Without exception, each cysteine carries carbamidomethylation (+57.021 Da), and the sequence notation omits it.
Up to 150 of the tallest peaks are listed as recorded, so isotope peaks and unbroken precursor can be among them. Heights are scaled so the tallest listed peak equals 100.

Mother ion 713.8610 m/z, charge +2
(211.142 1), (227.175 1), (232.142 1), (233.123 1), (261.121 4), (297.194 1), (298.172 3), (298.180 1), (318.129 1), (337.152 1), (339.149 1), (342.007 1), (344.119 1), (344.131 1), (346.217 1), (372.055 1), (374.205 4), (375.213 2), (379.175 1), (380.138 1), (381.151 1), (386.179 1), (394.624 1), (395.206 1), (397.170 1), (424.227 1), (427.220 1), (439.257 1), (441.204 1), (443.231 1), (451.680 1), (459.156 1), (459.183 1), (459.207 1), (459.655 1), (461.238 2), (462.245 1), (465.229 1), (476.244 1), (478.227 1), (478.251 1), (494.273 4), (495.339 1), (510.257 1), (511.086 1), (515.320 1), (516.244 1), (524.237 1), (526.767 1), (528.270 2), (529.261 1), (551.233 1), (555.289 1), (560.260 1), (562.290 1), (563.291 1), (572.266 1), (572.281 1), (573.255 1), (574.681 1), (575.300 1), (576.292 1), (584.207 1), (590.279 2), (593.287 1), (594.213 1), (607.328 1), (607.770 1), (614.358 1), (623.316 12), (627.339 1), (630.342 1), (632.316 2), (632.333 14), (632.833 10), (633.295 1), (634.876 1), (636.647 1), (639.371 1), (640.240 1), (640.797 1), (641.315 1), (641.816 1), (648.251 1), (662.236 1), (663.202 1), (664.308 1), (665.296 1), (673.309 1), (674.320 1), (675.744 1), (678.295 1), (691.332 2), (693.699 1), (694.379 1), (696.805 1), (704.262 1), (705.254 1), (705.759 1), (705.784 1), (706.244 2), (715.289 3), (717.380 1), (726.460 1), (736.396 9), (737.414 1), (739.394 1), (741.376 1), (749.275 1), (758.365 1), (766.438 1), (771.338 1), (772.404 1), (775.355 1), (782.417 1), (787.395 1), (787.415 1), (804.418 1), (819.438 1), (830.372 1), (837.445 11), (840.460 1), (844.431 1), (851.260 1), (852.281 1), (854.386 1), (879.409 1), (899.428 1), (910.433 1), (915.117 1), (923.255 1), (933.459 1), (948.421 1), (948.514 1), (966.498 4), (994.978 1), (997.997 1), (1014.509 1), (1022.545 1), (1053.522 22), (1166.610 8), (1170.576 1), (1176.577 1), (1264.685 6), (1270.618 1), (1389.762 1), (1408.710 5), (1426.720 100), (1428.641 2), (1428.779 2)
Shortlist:
1. YPISETLEVYGR (confidence 99%)
Molecular formula: C65H99N15O21
Precursor error: -4.6 ppm
Bond coverage: 10 of 11
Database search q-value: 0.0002
Termini: one end was not made by the enzyme
Ion assignments: 232.142: y2; 395.206: y3; 494.273: y4; 623.316: y5; 736.396: y6; 837.445: y7; 966.498: y8; 1053.522: y9; 1166.610: y10; 632.333: y11^2+; 261.121: b2; 374.205: b3; 461.238: b4; 590.279: b5; 691.332: b6; 804.418: b7; 933.459: b8; 819.438: y7-H2O; 575.300: y10-NH3^2+; 443.231: b4-H2O; 572.266: b5-H2O; 673.309: b6-H2O; 1014.509: b9-H2O; 346.217: a3; 562.290: a5; 1426.720: prec; 211.142: int PI; 318.129: int SET; 427.220: int PISE; 528.270: int PISET; 375.213: b3 13C; 462.245: b4 13C; 632.833: y11^2+ 13C

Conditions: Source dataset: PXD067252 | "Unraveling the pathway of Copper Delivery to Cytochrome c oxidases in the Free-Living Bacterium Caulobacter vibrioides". Species of origin: Caulobacter vibrioides NA1000. Sample conditions: strain: NA1000; material: whole cells. Enzyme used for proteolysis: trypsin. Spectrometer: timsTOF Pro.